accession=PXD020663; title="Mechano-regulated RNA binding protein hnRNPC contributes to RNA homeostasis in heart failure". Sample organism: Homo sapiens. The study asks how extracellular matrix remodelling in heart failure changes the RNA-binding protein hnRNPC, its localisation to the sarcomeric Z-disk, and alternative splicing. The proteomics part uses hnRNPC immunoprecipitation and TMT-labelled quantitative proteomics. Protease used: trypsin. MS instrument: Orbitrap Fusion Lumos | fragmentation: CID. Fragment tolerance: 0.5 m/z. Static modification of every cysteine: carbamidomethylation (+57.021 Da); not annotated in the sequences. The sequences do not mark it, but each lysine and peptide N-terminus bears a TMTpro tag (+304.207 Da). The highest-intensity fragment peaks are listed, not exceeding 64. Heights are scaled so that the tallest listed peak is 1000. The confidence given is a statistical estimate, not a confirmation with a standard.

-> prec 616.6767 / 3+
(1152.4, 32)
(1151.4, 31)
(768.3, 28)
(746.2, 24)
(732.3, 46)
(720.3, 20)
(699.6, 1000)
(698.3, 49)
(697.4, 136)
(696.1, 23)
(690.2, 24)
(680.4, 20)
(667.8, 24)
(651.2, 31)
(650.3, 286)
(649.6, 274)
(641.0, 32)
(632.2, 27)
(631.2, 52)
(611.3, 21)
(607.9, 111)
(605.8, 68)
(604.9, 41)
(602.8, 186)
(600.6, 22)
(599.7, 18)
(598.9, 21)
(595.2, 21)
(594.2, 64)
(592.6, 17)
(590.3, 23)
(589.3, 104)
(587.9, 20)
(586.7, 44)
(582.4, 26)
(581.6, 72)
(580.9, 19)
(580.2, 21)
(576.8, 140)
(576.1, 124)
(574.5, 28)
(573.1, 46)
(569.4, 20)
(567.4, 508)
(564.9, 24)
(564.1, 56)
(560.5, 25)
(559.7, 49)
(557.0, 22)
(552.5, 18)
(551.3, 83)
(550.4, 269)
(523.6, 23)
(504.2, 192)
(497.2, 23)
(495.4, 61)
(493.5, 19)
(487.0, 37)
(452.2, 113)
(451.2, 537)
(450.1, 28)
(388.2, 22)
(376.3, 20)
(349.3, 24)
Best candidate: NIVSDCSAFVK (confidence 98%)
Monoisotopic mass: 1847.0108 Da; Precursor error: -1.4 ppm; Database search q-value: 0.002; Neutral mass: 1847.008 Da
Explained peaks:
- y1, 451.2
- y1 isotope, 452.2
- b6++, 497.2
- a2, 504.2
- y2, 550.4
- y2 isotope, 551.3
- b8-H2O++, 567.4
- b8++, 576.1
- b3, 631.2
- b3 isotope, 632.2
- y3-NH3, 680.4
- y3, 697.4
- y3 isotope, 698.3
- b10++, 699.6
- b8, 1151.4